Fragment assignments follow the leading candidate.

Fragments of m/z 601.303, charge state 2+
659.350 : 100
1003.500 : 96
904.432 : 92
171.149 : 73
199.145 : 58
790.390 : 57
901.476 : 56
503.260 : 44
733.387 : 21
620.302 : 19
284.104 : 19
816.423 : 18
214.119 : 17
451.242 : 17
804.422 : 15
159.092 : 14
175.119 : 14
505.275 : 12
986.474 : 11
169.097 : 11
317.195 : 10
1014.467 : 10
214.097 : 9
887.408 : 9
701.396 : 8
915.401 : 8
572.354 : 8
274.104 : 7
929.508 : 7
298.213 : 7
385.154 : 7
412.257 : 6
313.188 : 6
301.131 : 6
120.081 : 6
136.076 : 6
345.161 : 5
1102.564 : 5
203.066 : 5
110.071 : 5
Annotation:
  159.09 imm W
  175.12 y1
  274.10 DAS internal
  284.10 b2-17
  301.13 b2
  451.24 y9(2+)
  505.28 y5
  620.30 y6
  733.39 y7
  804.42 y8
  901.48 y9
Top hit: WNPAIDASATR (confidence 0.99)
Elemental formula: C52H80N16O17
Theoretical neutral mass: 1200.5887 Da
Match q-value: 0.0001
Protein match: Phenolphthiocerol/phthiocerol polyketide synthase subunit D (ppsD, P9WQE3)
Residues: 414-424
Order not fixed by the main ion series: W1-N2, A7-T10
Likely co-fragmented peptide: VVVNMGVGEAAR [z=2] - b2 199.15, b3 298.21, y3 317.20, b4 412.26, y5 503.26, y7 659.35, y8 790.39, y9 904.43, y10 1003.50

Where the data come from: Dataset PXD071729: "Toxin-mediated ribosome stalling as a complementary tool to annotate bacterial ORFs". Organism(s): Mycobacterium tuberculosis H37Rv. The sample was digested using trypsin. Analysis was carried out on Orbitrap Eclipse.